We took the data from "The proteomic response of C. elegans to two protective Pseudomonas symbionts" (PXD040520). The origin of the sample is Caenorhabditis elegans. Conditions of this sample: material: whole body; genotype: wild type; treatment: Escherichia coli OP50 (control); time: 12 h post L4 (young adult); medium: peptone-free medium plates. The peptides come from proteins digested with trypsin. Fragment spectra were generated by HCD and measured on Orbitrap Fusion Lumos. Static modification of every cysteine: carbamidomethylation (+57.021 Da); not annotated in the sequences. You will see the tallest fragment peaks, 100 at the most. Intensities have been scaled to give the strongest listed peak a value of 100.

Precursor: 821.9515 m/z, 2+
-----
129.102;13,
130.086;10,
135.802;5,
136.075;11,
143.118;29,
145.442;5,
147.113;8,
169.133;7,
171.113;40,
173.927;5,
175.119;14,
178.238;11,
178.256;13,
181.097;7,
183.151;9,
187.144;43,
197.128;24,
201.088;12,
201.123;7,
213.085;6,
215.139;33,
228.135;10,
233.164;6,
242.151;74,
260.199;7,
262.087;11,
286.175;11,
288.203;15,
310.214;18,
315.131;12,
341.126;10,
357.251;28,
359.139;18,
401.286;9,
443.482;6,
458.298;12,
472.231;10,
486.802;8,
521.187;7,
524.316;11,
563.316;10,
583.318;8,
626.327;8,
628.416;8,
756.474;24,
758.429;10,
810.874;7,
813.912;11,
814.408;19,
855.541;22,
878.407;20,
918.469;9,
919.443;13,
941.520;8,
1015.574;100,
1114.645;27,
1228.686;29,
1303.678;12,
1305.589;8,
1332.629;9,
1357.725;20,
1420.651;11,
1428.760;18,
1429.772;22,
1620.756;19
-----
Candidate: TLAENVCVQNLLLR
Match probability: 99%
Also possible: none in contention
Chemical formula: C70H123N21O22S
Calculated monoisotopic mass: 1641.8872 Da
Intensity explained: 41%
Bonds covered: 11 of 13
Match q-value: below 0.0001
Taxon: Caenorhabditis elegans
Precursor neutral mass: 1641.888 Da
Stretches of unproven order: T1-L2, N10-L11
Peaks accounted for:
- 175.12: y1+
- 187.14: a2+
- 197.13: b2-H2O+
- 215.14: b2+
- 286.18: b3+
- 288.20: y2+
- 315.13: internal AEN
- 401.29: y3+
- 628.42: y5+
- 756.47: y6+
- 855.54: y7+
- 1015.57: y8+
- 1114.65: y9+
- 1228.69: y10+
- 1357.73: y11+
- 1428.76: y12+
- 1429.77: y12+ M+1
Likely also present: GIAMPTCISIDNCICHYTPLK, 3+, precursor 822.05. Ions: y1+ 147.11, b2+ 171.11, b3+ 242.15, y2+ 260.20, y3+ 357.25, y4+ 458.30, y13+ 1620.76